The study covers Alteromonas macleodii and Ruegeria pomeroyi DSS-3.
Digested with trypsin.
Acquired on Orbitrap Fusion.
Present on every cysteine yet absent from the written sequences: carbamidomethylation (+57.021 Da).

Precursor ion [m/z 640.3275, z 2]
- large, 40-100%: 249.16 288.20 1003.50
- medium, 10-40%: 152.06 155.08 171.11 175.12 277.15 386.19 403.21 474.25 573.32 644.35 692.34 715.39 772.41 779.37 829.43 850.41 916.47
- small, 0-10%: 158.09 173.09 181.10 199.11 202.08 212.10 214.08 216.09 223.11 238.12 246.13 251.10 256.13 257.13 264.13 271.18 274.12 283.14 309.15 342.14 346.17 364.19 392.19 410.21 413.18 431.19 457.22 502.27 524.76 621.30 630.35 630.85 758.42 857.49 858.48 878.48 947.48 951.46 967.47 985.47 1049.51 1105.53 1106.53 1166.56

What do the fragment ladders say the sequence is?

The precursor ion (m/z 640.3275, charge 2+) has a neutral mass of 1278.640 Da.

Start at 19.018 (water plus a proton) and follow the y series from the C-terminus:
y1 175.12: +156.10 = R
y3 403.21: +228.09 = a mass that would fit M + P, or N + N
y4 474.25: +71.04 = A
y5 573.32: +99.07 = V
y6 644.35: +71.03 = A
y7 715.39: +71.04 = A
y8 772.41: +57.02 = G
y9 829.43: +57.02 = G
y10 916.47: +87.04 = S
y11 1003.50: +87.03 = S
y12 1166.56: +163.06 = Y
Spacing between the final y ion and MH+: 113.09 = L/I

With a proton (1.007) as the starting point, the b ladder from the N-terminus reads:
b2 277.15: +276.14 = a mass that would fit L/I + Y
b3 364.19: +87.04 = S
b? 1105.53: +741.34 = an unresolved gap
Last b ion to MH+ minus water: 156.11 = R

So far the sequence reads LYSSGGAAVA<gap 228.09>R, with masses in place of the unread parts. Leu and Ile weigh the same, so both are written L.

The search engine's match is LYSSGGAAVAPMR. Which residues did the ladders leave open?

The gap of 228.09 is PM, calculated 228.093.
Peptide mass: 1278.639 Da (calculated).

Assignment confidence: 99%
Annotation: [(158.09, "y1-NH3"), (171.11, "AV internal"), (175.12, "y1"), (202.08, "SGG internal"), (223.11, "YS-CO internal"), (249.16, "a2"), (251.10, "YS internal"), (257.13, "GGAA internal"), (277.15, "b2"), (346.17, "b3-H2O"), (364.19, "b3"), (386.19, "y3-NH3"), (403.21, "y3"), (457.22, "y4-NH3"), (474.25, "y4"), (573.32, "y5"), (644.35, "y6"), (715.39, "y7"), (772.41, "y8"), (829.43, "y9"), (916.47, "y10"), (1003.50, "y11"), (1105.53, "b12"), (1106.53, "b12 iso1"), (1166.56, "y12")]
Another precursor seems to contribute: ATGPTASASMDIR/2 at m/z 639.31, with b2 173.09, y2 288.20, y5 621.30, y6 692.34, y7 779.37, y8 850.41, y9 951.46